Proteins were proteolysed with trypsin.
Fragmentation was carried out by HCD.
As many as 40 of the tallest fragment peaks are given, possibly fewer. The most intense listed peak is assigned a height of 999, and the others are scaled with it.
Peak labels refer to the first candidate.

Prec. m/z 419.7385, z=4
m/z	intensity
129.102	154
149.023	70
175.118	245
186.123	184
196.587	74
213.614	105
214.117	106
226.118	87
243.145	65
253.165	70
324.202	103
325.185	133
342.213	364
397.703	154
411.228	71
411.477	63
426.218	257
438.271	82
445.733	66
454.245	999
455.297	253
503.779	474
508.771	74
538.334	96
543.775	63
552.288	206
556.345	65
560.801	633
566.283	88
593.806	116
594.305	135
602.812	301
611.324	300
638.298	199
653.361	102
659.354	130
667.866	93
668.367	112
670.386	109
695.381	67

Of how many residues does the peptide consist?
Length: 14 residues.

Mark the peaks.
* 175.118 = y(1)
* 426.218 = y(3)
* 213.614 = y(3)^2
* 638.298 = y(5)
* 397.703 = y(6)^2
* 454.245 = y(7)^2
* 503.779 = y(8)^2
* 560.801 = y(9)^2
* 611.324 = y(10)^2
* 667.866 = y(11)^2
* 243.145 = b(2)
* 342.213 = b(3)
* 455.297 = b(4)
* 556.345 = b(5)
* 670.386 = b(6)
* 445.733 = y(7)-NH3^2
* 552.288 = y(9)-NH3^2
* 602.812 = y(10)-NH3^2
* 659.354 = y(11)-NH3^2
* 226.118 = b(2)-NH3
* 324.202 = b(3)-H2O
* 325.185 = b(3)-NH3
* 438.271 = b(4)-NH3
* 538.334 = b(5)-H2O
* 653.361 = b(6)-NH3
* 186.123 = NV-CO internal
* 214.117 = NV internal
* 668.367 = y(11)^2 M+1

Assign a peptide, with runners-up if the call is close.
KNVLTNVLRPDNHR (0.99)

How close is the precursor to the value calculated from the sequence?
Theoretical m/z = 419.7392, thus error = -1.7 ppm.

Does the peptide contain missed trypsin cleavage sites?
Count: 1. Location: after K1.